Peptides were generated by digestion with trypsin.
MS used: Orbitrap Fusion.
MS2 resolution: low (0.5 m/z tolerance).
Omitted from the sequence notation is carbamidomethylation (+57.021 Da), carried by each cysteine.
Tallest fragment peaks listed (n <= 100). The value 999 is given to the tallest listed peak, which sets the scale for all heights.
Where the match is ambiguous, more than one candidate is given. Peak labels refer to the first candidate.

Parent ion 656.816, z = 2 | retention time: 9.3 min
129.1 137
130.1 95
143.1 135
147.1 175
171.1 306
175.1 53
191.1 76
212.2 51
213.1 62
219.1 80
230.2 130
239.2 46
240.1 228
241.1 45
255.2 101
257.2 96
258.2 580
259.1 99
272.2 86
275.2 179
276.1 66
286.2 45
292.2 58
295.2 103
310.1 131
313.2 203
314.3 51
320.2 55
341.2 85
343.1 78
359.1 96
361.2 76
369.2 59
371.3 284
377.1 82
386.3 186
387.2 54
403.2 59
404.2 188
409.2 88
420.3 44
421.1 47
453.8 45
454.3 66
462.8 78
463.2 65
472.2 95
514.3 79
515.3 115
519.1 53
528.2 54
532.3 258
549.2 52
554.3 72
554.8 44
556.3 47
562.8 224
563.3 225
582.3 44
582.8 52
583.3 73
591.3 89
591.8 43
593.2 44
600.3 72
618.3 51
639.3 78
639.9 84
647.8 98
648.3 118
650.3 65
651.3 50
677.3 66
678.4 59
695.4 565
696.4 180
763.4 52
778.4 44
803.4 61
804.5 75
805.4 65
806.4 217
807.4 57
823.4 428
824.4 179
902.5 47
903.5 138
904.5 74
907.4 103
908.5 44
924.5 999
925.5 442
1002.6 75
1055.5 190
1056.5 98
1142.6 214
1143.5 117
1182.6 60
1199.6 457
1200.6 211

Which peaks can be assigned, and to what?
147.1 is y1 +K; 275.2 is y2 +Q; 404.2 is y3 +E; 532.3 is y4 +Q; 695.4 is y5 +Y; 823.4 is y6 +Q; 924.5 is y7 +T; 462.8 is y7(2+); 1055.5 is y8 +M; 1142.6 is y9 +S; 1199.6 is y10 +G; 171.1 is b2 +LG; 258.2 is b3 +S; 618.3 is b6 +MTQ; 129.1 is y1-H2O; 257.2 is y2-H2O; 386.3 is y3-H2O; 514.3 is y4-H2O; 515.3 is y4-NH3; 677.3 is y5-H2O; 806.4 is y6-NH3; 907.4 is y7-NH3; 1182.6 is y10-NH3; 240.1 is b3-H2O; 371.3 is b4-H2O; 472.2 is b5-H2O; 763.4 is b7-H2O; 143.1 is a2; 230.2 is a3; 361.2 is a4; 647.8 is parent-H2O(2+); 696.4 is y5+i; 807.4 is y6-NH3+i; 824.4 is y6+i; 908.5 is y7-NH3+i; 925.5 is y7+i; 1056.5 is y8+i; 1143.5 is y9+i; 1200.6 is y10+i

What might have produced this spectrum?
LGSMTQYQEQK
Certainty: 99%

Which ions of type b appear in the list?
b2, b3 and b6.

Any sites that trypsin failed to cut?
Zero missed sites.

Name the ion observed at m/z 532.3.
The ion observed at m/z 532.3 is y4. It represents the last 4 residues (QEQK), charge 1+.